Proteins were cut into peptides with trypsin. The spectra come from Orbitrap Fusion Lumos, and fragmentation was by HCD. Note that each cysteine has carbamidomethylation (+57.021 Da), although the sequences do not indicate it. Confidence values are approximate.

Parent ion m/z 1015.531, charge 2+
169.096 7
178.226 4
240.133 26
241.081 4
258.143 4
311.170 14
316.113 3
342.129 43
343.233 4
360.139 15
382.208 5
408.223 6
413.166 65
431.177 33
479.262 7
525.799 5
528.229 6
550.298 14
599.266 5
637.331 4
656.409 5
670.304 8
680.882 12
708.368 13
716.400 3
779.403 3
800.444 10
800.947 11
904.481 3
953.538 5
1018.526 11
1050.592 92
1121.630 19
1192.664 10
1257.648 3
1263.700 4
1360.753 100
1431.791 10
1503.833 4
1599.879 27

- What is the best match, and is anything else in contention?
  [+42.0106]-SETAPAAPAAAPPAEK[+114.0429]APVK, probability 95%

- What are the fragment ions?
  1360.753 -> y13, 1050.592 -> y9, 413.166 -> b4-H2O, 342.129 -> b3-H2O, 431.177 -> b4, 1599.879 -> y16, 240.133 -> internal APA, 1121.630 -> y10, 360.139 -> b3, 311.170 -> internal APAA, 708.368 -> internal PPAEK[+114.0429]A, 680.882 -> y13++, 800.947 -> y16++ M+1, 800.444 -> y16++, 1192.664 -> y11, 1431.791 -> y14, 670.304 -> b7, 169.096 -> internal AP, 479.262 -> internal PAAPAA, 528.229 -> b5, 408.223 -> internal PAAPA, 953.538 -> y8, 599.266 -> b6, 656.409 -> y5, 343.233 -> y3, 637.331 -> internal PPAEK[+114.0429], 1263.700 -> y12, 241.081 -> b2-H2O, 716.400 -> y14++

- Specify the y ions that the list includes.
  y3, y5, y8, y9, y10, y11, y12, y13, y14 and y16.

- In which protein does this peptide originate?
  Histone H1.2 (H1-2, P16403), residues 2 to 21.

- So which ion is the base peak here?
  The peak at m/z 1360.753 belongs to y13, i.e. the last 13 residues (PAAAPPAEKAPVK), charge 1+.